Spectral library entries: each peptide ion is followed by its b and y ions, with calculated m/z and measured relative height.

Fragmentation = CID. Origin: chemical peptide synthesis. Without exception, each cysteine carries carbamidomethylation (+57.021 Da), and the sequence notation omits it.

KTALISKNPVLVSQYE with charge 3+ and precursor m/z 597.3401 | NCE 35
> (230.150 1) = b(2)
> (264.181 1) = b(5)++
> (301.187 1) = b(3)
> (311.124 15) = y(2)
> (414.271 1) = b(4)
> (428.766 1) = b(8)++
> (439.182 2) = y(3)
> (477.293 1) = b(9)++
> (526.214 45) = y(4)
> (527.355 19) = b(5)
> (583.369 8) = b(11)++
> (588.817 5) = y(10)++
> (614.387 1) = b(6)
> (625.283 4) = y(5)
> (632.903 66) = b(12)++
> (676.419 5) = b(13)++
> (738.367 9) = y(6)
> (740.448 68) = b(14)++
> (742.482 2) = b(7)
> (745.417 2) = y(13)++
> (780.935 1) = y(14)++
> (821.980 100) = b(15)++
> (831.459 5) = y(15)++
> (837.435 1) = y(7)
> (856.525 1) = b(8)
> (934.488 1) = y(8)
> (953.578 1) = b(9)
> (1048.531 1) = y(9)
> (1052.646 1) = b(10)
> (1165.730 1) = b(11)
> (1264.799 1) = b(12)
> (1351.831 1) = b(13)

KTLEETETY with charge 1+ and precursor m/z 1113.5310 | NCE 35
> (343.234 1) = b(3)
> (412.171 1) = y(3)
> (472.277 9) = b(4)
> (513.219 1) = y(4)
> (601.319 21) = b(5)
> (642.262 2) = y(5)
> (702.367 27) = b(6)
> (771.304 2) = y(6)
> (831.409 81) = b(7)
> (884.388 4) = y(7)
> (932.457 100) = b(8)
> (985.436 3) = y(8)

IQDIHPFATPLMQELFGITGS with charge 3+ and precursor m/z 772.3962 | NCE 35
> (242.150 5) = b(2)
> (264.119 19) = y(3)
> (357.177 7) = b(3)
> (377.203 7) = y(4)
> (426.224 5) = b(7)++
> (434.225 28) = y(5)
> (461.743 6) = b(8)++
> (470.261 9) = b(4)
> (512.267 27) = b(9)++
> (560.793 15) = b(10)++
> (581.293 26) = y(6)
> (607.320 24) = b(5)
> (617.335 74) = b(11)++
> (682.855 54) = b(12)++
> (694.377 25) = y(7)
> (704.373 8) = b(6)
> (823.420 26) = y(8)
> (851.441 8) = b(7)
> (922.478 20) = b(8)
> (923.464 19) = y(17)++
> (951.478 31) = y(9)
> (1023.526 100) = b(9)
> (1082.519 24) = y(10)
> (1120.579 3) = b(10)
> (1195.603 4) = y(11)
> (1233.663 26) = b(11)
> (1292.656 16) = y(12)
> (1364.703 12) = b(12)
> (1393.703 2) = y(13)
> (1464.740 1) = y(14)
> (1492.762 1) = b(13)
> (1621.804 1) = b(14)

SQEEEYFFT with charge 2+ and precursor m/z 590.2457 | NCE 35
> (216.098 83) = b(2)
> (267.134 19) = y(2)
> (345.140 32) = b(3)
> (414.202 23) = y(3)
> (474.183 40) = b(4)
> (577.266 71) = y(4)
> (603.226 51) = b(5)
> (706.308 15) = y(5)
> (766.289 100) = b(6)
> (835.351 16) = y(6)
> (913.357 82) = b(7)
> (964.393 47) = y(7)
> (1060.426 31) = b(8)

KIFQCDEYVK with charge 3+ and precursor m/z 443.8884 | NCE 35
> (147.113 23) = y(1)
> (195.131 1) = b(3)++
> (205.126 1) = y(3)++
> (242.186 15) = b(2)
> (246.181 14) = y(2)
> (259.160 18) = b(4)++
> (327.161 13) = y(5)++
> (339.176 26) = b(5)++
> (389.255 21) = b(3)
> (396.689 24) = b(6)++
> (407.176 43) = y(6)++
> (409.245 37) = y(3)
> (461.210 34) = b(7)++
> (471.205 28) = y(7)++
> (517.313 44) = b(4)
> (538.287 29) = y(4)
> (542.742 27) = b(8)++
> (544.740 100) = y(8)++
> (592.276 57) = b(9)++
> (601.282 19) = y(9)++
> (653.314 28) = y(5)
> (677.344 19) = b(5)
> (792.371 2) = b(6)
> (813.345 11) = y(6)
> (921.413 2) = b(7)
> (941.403 1) = y(7)
> (1084.477 4) = b(8)

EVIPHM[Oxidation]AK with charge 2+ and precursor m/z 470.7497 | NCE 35
> (147.113 2) = y(1)
> (218.150 1) = y(2)
> (229.118 28) = b(2)
> (251.626 1) = y(4)++
> (300.152 33) = y(5)++
> (342.202 65) = b(3)
> (356.694 18) = y(6)++
> (362.178 1) = b(6)++
> (365.185 3) = y(3)
> (397.697 1) = b(7)++
> (406.228 4) = y(7)++
> (439.255 13) = b(4)
> (502.244 6) = y(4)
> (576.314 2) = b(5)
> (599.297 100) = y(5)
> (712.381 22) = y(6)
> (723.349 1) = b(6)
> (794.387 3) = b(7)
> (811.449 1) = y(7)

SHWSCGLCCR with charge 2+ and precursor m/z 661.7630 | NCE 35
> (225.098 31) = b(2)
> (329.624 1) = b(5)++
> (333.147 1) = y(5)++
> (335.150 4) = y(2)
> (358.134 1) = b(6)++
> (411.178 28) = b(3)
> (413.162 3) = y(6)++
> (494.692 1) = b(8)++
> (495.180 13) = y(3)
> (498.210 7) = b(4)
> (549.718 5) = y(8)++
> (608.264 4) = y(4)
> (618.247 16) = y(9)++
> (665.286 1) = y(5)
> (715.262 2) = b(6)
> (825.316 19) = y(6)
> (828.346 10) = b(7)
> (912.348 63) = y(7)
> (988.376 4) = b(8)
> (1098.428 100) = y(8)
> (1148.407 2) = b(9)
> (1235.487 1) = y(9)

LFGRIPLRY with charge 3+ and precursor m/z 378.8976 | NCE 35
> (169.595 1) = y(2)++
> (182.081 1) = y(1)
> (261.160 13) = b(2)
> (331.205 1) = y(5)++
> (338.182 1) = y(2)
> (342.713 1) = b(6)++
> (451.266 2) = y(3)
> (474.282 1) = b(4)
> (477.306 1) = b(8)++
> (511.301 100) = y(8)++
> (548.319 7) = y(4)
> (587.366 2) = b(5)
> (661.403 1) = y(5)
> (684.419 1) = b(6)
> (797.503 1) = b(7)

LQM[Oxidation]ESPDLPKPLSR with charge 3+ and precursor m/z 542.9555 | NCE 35
> (175.119 2) = y(1)
> (188.121 1) = y(3)++
> (242.150 25) = b(2)
> (262.151 1) = y(2)
> (300.695 3) = y(5)++
> (349.221 4) = y(6)++
> (375.235 7) = y(3)
> (389.185 5) = b(3)
> (405.763 18) = y(7)++
> (472.288 10) = y(4)
> (511.803 10) = y(9)++
> (518.228 4) = b(4)
> (555.319 27) = y(10)++
> (578.289 1) = b(10)++
> (600.383 2) = y(5)
> (605.260 2) = b(5)
> (619.841 49) = y(11)++
> (683.358 2) = b(12)++
> (693.358 100) = y(12)++
> (697.436 5) = y(6)
> (702.313 1) = b(6)
> (726.874 5) = b(13)++
> (810.520 3) = y(7)
> (817.340 5) = b(7)
> (930.424 1) = b(8)
> (1022.599 1) = y(9)
> (1027.476 1) = b(9)

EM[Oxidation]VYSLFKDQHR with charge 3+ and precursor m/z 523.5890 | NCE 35
> (175.119 4) = y(1)
> (220.622 5) = y(3)++
> (277.085 3) = b(2)
> (278.135 2) = y(4)++
> (312.178 3) = y(2)
> (342.183 5) = y(5)++
> (376.154 2) = b(3)
> (415.717 16) = y(6)++
> (440.236 3) = y(3)
> (472.259 18) = y(7)++
> (515.775 42) = y(8)++
> (539.217 1) = b(4)
> (555.263 4) = y(4)
> (565.265 2) = b(9)++
> (597.307 100) = y(9)++
> (626.249 1) = b(5)
> (646.841 83) = y(10)++
> (683.358 3) = y(5)
> (697.824 5) = b(11)++
> (720.359 1) = y(11)++
> (739.333 1) = b(6)
> (830.427 1) = y(6)
> (886.401 1) = b(7)
> (1014.496 1) = b(8)
> (1129.523 1) = b(9)

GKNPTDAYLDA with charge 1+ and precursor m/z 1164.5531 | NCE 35
> (397.219 1) = b(4)
> (481.229 2) = y(4)
> (498.267 3) = b(5)
> (552.266 1) = y(5)
> (613.294 34) = b(6)
> (667.293 6) = y(6)
> (684.331 14) = b(7)
> (768.341 1) = y(7)
> (847.394 39) = b(8)
> (865.394 39) = y(8)
> (960.479 62) = b(9)
> (979.437 11) = y(9)
> (1075.505 100) = b(10)
> (1107.532 1) = y(10)